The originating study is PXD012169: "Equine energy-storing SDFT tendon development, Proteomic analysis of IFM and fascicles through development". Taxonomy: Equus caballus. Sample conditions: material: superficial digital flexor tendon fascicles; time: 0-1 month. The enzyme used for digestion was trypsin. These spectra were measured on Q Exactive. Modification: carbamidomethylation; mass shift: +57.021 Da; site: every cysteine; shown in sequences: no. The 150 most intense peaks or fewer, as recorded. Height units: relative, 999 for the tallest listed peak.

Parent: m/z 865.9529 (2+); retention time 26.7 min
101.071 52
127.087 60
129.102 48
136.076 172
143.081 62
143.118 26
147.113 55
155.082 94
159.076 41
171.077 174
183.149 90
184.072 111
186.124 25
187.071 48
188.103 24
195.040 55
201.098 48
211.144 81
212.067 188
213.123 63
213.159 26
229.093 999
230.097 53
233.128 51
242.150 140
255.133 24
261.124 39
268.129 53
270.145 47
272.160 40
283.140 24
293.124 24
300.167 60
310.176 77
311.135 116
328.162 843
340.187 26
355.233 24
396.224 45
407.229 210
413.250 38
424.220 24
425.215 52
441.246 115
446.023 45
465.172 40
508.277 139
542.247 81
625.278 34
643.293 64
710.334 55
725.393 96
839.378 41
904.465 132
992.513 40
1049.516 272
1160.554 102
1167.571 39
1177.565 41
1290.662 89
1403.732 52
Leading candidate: NNVILQPLQ[Deamidated]SDTPYK
How sure: 99%
Calculated monoisotopic mass: 1729.8887 Da; Error: +1.5 ppm; Backbone bonds with an ion: 11 of 14; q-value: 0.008; Protein match: Collagen alpha-1(XII) chain (COL12A1, A0A3Q2HPX3); Protein positions: 2080-2094; Residues whose order the peaks leave open: P7-L8, S10-D11
Ion assignments:
m/z 101.07: immonium Q
m/z 129.10: y1-H2O
m/z 136.08: immonium Y
m/z 147.11: y1
m/z 183.15: PL-CO internal
m/z 201.10: a2
m/z 211.14: PL internal
m/z 212.07: b2-NH3
m/z 213.16: VI internal
m/z 229.09: b2
m/z 230.10: b2 M+1
m/z 233.13: PY-CO internal
m/z 242.15: LQ internal
m/z 261.12: PY internal
m/z 300.17: a3
m/z 310.18: y2
m/z 311.14: b3-NH3
m/z 328.16: b3
m/z 340.19: PLQ[Deamidated] internal
m/z 355.23: ILQ internal
m/z 407.23: y3
m/z 413.25: a4
m/z 424.22: b4-NH3
m/z 441.25: b4
m/z 508.28: y4
m/z 542.25: PLQ[Deamidated]SD internal
m/z 643.29: PLQ[Deamidated]SDT internal
m/z 710.33: y6
m/z 839.38: y7
m/z 1049.52: y9
m/z 1160.55: y10-NH3
m/z 1177.57: y10
m/z 1290.66: y11
m/z 1403.73: y12